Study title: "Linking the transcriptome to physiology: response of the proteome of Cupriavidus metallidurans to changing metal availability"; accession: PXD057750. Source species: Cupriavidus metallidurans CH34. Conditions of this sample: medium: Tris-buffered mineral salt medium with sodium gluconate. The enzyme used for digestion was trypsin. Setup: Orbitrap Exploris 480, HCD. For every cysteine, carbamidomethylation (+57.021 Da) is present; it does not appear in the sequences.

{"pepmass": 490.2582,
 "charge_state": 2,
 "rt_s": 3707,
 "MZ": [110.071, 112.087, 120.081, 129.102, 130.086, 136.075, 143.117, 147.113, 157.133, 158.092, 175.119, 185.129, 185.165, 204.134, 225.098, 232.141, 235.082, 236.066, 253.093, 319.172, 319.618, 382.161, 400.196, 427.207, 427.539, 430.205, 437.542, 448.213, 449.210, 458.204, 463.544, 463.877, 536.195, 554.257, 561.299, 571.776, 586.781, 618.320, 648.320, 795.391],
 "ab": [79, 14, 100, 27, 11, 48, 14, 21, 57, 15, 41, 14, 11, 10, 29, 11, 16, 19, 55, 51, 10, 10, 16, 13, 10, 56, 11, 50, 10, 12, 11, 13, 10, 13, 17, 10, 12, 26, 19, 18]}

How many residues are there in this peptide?
9 amino acid residues.

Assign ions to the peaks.
147.113  y(1)
561.299  y(5)
648.320  y(6)
795.391  y(7)
185.129  b(2)
129.102  y(1)-H2O
130.086  y(1)-NH3
157.133  a(2)
120.081  imm(F)

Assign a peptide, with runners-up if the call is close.
ALFSDDAIK
ID confidence: 99%

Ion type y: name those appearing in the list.
y1, y5, y6 and y7.